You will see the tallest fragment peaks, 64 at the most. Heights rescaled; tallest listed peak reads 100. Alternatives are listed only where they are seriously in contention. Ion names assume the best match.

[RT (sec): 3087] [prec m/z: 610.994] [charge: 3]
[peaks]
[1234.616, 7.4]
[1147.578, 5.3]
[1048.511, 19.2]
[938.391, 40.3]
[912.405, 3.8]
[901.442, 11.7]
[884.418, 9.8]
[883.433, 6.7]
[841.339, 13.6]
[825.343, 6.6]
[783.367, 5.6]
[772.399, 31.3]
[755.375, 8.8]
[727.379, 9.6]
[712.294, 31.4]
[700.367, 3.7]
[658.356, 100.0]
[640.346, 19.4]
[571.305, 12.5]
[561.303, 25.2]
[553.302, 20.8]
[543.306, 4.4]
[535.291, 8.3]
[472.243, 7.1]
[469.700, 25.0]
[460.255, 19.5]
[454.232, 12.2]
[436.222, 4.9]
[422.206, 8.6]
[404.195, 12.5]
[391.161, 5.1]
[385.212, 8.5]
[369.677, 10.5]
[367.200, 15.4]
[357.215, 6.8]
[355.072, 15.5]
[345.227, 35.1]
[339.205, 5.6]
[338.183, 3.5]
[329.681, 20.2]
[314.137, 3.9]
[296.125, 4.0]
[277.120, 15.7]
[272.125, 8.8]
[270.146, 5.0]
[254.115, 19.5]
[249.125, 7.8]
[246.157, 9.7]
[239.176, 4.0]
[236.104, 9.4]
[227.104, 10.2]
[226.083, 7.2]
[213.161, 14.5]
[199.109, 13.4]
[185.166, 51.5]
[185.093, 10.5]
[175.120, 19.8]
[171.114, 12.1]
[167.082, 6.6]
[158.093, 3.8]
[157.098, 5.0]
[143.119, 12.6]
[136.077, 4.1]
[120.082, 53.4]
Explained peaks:
y6 658.36
imm(F) 120.08
a2 185.17
y3 345.23
y7 772.40
y5 561.30
y6(2+) 329.68
y1 175.12
int. PSS-H2O 254.12
y4 460.26
y6-H2O 640.35
y9 1048.51
int. FQ[+0.9840] 277.12
b2 213.16
int. PT 199.11
int. VA-CO 143.12
int. VA 171.11
y8 901.44
int. PS 185.09
y8-NH3 884.42
y2 246.16
y7-NH3 755.38
int. PSS 272.13
int. LPSS 385.21
int. FQ[+0.9840]-CO 249.13
y11 1234.62
int. PSSLS 472.24
y8-H2O 883.43
int. PS-H2O 167.08
y10 1147.58
int. FQ[+0.9840]N 391.16
int. PS-CO 157.10
int. PTD-H2O 296.13
int. PTD 314.14
y1-NH3 158.09
Proposed sequence: VLPSSLSVFQ[+0.9840]NPTDVAR - 0.98
Elemental formula: C81H131N21O27 | Calculated mass: 1829.9523 Da | Taxon: Homo sapiens | Residues whose order the peaks leave open: V1-L2, P3-L6

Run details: The sample comes from Homo sapiens. The fragments were produced by HCD.